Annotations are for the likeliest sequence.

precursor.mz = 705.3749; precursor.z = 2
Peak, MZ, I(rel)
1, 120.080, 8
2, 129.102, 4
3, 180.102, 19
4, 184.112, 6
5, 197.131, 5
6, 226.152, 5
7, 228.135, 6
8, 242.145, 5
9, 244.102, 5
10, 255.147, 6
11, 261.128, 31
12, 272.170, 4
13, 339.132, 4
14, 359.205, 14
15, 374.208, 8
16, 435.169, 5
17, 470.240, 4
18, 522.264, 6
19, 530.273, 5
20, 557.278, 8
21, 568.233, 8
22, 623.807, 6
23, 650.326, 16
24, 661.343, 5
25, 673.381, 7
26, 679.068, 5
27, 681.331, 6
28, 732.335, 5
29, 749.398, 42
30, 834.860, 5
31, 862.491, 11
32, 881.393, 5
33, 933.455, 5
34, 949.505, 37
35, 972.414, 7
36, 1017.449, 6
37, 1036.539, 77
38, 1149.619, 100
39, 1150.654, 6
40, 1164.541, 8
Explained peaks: [(272.170, "y2+ +PR"), (359.205, "y3+ +S"), (522.264, "y4+ +Y"), (650.326, "y5+ +Q"), (749.398, "y6+ +V"), (862.491, "y7+ +I"), (949.505, "y8+ +S"), (1036.539, "y9+ +S"), (1149.619, "y10+ +I"), (261.128, "b2+ +LM(+15.99)"), (374.208, "b3+ +I"), (255.147, "y2-NH3+"), (530.273, "b5-H2O+"), (228.135, "int. VQ")]
Suggested sequence: LM(+15.99)ISSIVQYSPR [very high]
Molecular formula: C62H104N16O19S
Calculated mass: 1408.7384 Da
Mass error: -2.3 ppm
Cleavages seen: 9 of 11
Protein's organism: Sus scrofa
Observed mass: 1408.735 Da

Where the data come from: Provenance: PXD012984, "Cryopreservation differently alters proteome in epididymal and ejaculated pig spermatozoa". The sample comes from Sus scrofa domesticus. Experimental condition: material: spermatozoa. Protease for the digest: trypsin. Mass spectrometer: TripleTOF 5600.